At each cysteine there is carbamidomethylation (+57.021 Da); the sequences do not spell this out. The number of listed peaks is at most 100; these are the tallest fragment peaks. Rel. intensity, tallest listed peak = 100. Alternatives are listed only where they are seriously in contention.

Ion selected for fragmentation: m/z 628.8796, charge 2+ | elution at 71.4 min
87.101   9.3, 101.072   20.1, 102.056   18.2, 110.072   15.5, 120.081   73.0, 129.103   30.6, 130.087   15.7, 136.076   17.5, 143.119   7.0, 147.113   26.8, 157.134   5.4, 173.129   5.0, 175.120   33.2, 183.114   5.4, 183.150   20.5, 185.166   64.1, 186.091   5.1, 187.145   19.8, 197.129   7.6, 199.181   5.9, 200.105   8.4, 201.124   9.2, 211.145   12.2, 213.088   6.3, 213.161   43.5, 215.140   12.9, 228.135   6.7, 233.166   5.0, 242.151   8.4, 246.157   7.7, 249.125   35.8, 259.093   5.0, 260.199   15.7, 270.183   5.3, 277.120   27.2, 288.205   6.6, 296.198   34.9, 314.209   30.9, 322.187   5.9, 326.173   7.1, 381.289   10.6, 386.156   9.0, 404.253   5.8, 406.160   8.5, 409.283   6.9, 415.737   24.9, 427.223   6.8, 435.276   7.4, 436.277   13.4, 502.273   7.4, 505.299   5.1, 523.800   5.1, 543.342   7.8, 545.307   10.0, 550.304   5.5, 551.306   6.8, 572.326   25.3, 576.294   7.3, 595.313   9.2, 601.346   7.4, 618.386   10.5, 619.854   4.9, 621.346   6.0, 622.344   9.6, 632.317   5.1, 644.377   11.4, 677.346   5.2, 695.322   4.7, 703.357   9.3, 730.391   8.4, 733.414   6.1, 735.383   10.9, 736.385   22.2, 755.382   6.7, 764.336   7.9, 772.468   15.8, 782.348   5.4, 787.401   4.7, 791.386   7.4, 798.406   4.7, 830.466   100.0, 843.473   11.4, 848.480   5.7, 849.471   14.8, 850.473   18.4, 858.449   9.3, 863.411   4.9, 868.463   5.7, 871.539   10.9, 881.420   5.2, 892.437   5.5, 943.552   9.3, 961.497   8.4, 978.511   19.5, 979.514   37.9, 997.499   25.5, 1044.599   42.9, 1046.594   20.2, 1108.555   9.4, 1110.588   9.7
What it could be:
#1 LVTLPDITSVAK - 0.99
Formula: C57H101N13O18; Monoisotopic mass: 1255.7388 Da; Mass error: +4.7 ppm; Bonds covered: 8 of 11; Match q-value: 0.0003; Precursor neutral mass: 1255.745 Da
Fragment assignments: 129.103 y1-H2O+, 130.087 y1-NH3+, 147.113 y1+, 185.166 a2+, 201.124 y2-NH3+, 213.161 b2+, 296.198 b3-H2O+, 314.209 b3+, 326.173 internal LPD, 404.253 y4+, 409.283 b4-H2O+, 415.737 y8++, 427.223 internal TLPD, 505.299 y5+, 618.386 y6+, 733.414 y7+, 830.466 y8+, 943.552 y9+, 1044.599 y10+
Likely co-fragmented peptide: HIEWESVLTNTAGCLR [z=3] - 175.120 y1+, 288.205 y2+, 576.294 y5+, 677.346 y6+, 695.322 b5+, 782.348 b6+, 791.386 y7+, 881.420 b7+, 892.437 y8+

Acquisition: The sample was prepared from Homo sapiens. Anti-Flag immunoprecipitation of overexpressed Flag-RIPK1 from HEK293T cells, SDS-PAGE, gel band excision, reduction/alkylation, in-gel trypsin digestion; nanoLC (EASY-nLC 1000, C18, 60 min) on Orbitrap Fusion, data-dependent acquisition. Experimental condition: strain: HEK293T; material: cells; genotype: overexpression of Flag-tagged human RIPK1; treatment: anti-Flag pull-down of Flag-RIPK1; extract: anti-Flag immunoprecipitate, in-gel tryptic digest. Protease for the digest: trypsin. The peptide ions were fragmented by HCD; the mass spectrometer was Orbitrap Fusion.